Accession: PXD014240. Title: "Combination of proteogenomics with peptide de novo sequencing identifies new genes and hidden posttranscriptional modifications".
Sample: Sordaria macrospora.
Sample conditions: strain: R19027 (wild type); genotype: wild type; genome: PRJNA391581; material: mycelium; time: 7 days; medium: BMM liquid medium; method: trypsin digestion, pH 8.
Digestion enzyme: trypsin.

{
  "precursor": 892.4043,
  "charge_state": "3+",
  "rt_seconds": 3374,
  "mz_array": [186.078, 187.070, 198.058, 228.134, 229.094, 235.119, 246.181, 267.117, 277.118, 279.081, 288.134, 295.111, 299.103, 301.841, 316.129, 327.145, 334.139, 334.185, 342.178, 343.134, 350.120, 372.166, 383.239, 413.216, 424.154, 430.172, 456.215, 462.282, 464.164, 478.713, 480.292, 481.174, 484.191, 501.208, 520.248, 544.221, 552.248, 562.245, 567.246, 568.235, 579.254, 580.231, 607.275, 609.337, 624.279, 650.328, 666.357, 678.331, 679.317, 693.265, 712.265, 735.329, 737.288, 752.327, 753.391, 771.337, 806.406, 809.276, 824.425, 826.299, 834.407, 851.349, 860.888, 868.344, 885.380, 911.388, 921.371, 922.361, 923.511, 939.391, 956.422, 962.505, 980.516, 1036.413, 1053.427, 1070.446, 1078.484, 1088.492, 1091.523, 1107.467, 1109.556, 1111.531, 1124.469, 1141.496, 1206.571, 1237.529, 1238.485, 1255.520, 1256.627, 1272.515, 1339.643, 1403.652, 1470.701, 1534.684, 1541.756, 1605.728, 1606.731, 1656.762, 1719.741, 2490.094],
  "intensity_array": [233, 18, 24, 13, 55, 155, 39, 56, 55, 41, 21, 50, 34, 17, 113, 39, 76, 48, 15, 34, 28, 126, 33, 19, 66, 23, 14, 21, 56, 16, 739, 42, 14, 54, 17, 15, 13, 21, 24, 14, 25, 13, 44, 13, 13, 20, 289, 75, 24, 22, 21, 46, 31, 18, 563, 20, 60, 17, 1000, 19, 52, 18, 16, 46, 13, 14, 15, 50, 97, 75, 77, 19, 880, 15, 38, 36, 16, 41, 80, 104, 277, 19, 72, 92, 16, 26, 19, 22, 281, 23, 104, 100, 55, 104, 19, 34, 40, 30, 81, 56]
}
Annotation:
| m/z | ion |
|---|---|
| 187.07 | internal EG |
| 228.13 | internal NL |
| 229.09 | internal NN |
| 235.12 | internal PH |
| 246.18 | y2+ |
| 267.12 | internal M(ox)F-CO |
| 277.12 | internal FE |
| 279.08 | internal MM(ox) |
| 288.13 | internal WE-CO |
| 295.11 | internal M(ox)F |
| 316.13 | internal WE |
| 334.14 | internal FEG |
| 334.19 | internal PHV |
| 342.18 | internal NNL |
| 343.13 | internal NNN |
| 350.12 | internal AMM(ox) |
| 372.17 | b3+ |
| 383.24 | y3+ |
| 413.22 | internal NLNA |
| 424.15 | internal M(ox)FE |
| 430.17 | internal WEN |
| 462.28 | y4-H2O+ |
| 464.16 | internal NAMM(ox) |
| 480.29 | y4+ |
| 481.17 | internal M(ox)FEG |
| 501.21 | b4+ |
| 609.34 | y5+ |
| 666.36 | y6+ |
| 712.27 | b6-NH3+ |
| 753.39 | y7+ |
| 806.41 | y8-H2O+ |
| 824.43 | y8+ |
| 826.30 | b7-NH3+ |
| 939.39 | b8-NH3+ |
| 956.42 | b8+ |
| 962.51 | y10-H2O+ |
| 980.52 | y10+ |
| 1053.43 | b9-NH3+ |
| 1109.56 | y11+ |
| 1124.47 | b10-NH3+ |
| 1141.50 | b10+ |
| 1255.52 | b11-NH3+ |
| 1256.63 | y12+ |
| 1403.65 | y13+ |
| 1470.70 | y14-CH4SO+ |
| 1534.68 | y14+ |
| 1605.73 | y15+ |
| 1606.73 | y15+ 13C |
| 2490.09 | y22+ |
Sequence: GQWENNNLNAMM(ox)FEGVASGEPHVK
Confidence: 98%
Modifications: oxidation on M12
Formula: C114H171N33O38S2
Theoretical neutral mass: 2674.1904 Da
Error: +0.2 ppm
Bond coverage: 17 of 23
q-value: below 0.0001
Residues the ladder does not order: G1-Q2, N5-L8, G15-V16, V23-K24